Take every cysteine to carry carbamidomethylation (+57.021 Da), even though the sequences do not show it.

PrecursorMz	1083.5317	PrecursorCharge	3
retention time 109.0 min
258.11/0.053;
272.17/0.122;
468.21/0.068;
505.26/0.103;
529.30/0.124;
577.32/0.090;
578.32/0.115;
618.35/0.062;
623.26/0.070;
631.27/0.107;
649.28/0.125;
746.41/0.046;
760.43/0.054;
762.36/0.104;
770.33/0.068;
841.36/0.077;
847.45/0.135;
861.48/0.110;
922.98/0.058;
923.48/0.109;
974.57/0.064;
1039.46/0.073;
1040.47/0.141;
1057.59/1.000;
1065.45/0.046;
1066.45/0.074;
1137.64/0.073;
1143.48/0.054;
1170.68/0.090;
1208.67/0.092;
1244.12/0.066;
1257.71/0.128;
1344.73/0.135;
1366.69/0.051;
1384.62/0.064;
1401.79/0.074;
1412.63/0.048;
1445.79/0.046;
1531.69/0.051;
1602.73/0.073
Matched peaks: {"y10": 1057.59, "y8": 847.45, "y13": 1344.73, "y12": 1257.71, "b5": 649.28, "y10^2+": 529.30, "b5-H2O": 631.27, "b6": 762.36, "y5": 505.26, "y11": 1170.68, "b13": 1602.73, "int PEHCV": 623.26, "b4-H2O": 468.21, "int PEHCVF": 770.33, "y23^2+": 1244.12, "b11": 1384.62, "y6": 618.35, "int EQ": 258.11, "b12": 1531.69, "y7": 746.41, "y14": 1445.79}
Best match: EVEQYIPEHCVFASNTSSLPITQIAEASK
Conf.: 0.99
Mods: only the fixed ones
Precursor error: +0.8 ppm
Matched intensity: 64%
Residues whose order the peaks leave open: E1-Y5, P7-V11, S14-N15, P20-I21, A25-K29

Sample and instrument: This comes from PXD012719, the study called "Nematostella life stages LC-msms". Organism of origin: Nematostella vectensis. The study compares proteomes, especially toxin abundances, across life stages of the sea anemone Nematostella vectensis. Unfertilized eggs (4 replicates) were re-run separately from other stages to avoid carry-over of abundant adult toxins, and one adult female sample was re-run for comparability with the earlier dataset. The proteins underwent trypsin digestion. Acquisition: HCD on Q Exactive.